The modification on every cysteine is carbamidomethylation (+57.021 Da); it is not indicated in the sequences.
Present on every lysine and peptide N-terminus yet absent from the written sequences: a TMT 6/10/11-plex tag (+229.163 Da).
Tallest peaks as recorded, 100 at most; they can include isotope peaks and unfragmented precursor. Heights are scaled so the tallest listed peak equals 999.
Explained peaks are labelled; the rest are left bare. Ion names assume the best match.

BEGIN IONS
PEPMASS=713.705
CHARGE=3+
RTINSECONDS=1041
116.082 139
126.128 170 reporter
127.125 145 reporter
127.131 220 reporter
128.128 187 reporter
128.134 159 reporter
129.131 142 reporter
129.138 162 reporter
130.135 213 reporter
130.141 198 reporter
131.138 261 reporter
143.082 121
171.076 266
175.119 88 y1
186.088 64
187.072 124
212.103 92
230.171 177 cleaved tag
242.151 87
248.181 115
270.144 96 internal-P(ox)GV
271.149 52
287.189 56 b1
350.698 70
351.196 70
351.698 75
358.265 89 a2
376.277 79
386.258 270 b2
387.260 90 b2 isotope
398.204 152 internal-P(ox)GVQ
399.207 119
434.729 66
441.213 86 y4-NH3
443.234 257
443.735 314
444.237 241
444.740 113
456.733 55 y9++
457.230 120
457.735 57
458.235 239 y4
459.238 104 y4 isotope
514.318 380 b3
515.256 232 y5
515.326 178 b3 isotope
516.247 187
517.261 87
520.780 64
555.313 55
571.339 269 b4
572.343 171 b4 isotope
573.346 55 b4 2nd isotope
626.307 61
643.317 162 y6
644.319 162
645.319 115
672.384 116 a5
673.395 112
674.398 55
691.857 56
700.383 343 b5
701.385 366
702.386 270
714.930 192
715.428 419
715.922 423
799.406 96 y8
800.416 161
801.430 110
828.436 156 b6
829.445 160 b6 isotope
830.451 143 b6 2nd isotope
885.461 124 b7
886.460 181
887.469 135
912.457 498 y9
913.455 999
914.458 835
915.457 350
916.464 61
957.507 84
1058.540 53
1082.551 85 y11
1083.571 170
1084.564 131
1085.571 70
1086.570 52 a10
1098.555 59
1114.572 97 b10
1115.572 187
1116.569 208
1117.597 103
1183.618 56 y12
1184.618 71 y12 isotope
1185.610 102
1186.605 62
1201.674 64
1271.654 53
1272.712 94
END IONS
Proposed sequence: GVQGEQGATGLP(ox)GVQGP(ox)P(ox)GR
Match confidence: moderate
Precursor neutral mass: 2138.093 Da

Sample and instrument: In terms of species, the sample is from Homo sapiens. Proteolytic enzyme: trypsin. These are HCD spectra acquired on Orbitrap Exploris 480.